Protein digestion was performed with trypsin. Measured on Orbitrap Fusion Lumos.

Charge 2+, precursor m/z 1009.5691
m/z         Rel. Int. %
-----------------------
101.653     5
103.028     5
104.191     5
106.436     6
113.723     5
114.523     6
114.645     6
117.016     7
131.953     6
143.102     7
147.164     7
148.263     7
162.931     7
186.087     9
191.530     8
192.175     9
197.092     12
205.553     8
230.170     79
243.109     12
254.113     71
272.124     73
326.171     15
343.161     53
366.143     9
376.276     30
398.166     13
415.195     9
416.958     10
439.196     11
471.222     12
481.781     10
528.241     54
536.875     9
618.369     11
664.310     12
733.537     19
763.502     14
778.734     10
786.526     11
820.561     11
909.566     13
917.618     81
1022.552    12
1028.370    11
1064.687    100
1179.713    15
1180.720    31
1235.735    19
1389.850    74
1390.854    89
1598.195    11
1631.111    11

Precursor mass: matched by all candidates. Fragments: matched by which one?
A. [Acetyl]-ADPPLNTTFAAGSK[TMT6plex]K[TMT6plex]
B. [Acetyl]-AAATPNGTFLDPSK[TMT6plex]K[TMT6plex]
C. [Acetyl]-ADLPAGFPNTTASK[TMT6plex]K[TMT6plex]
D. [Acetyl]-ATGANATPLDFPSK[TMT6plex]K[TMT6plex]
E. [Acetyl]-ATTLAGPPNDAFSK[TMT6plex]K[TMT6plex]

The peptide is [Acetyl]-ATGANATPLDFPSK[TMT6plex]K[TMT6plex] (D).

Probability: 0.99
Ion assignments:
186.09,internal AN
197.09,b2-18
230.17,whole tag
243.11,internal GAN
254.11,b3-18
272.12,b3
326.17,internal PLD
343.16,b4
376.28,y1
439.20,b5-18
528.24,b6
733.54,y2
820.56,y3
917.62,y4
1064.69,y5
1179.71,y6
1389.85,y8
1390.85,y8 isotope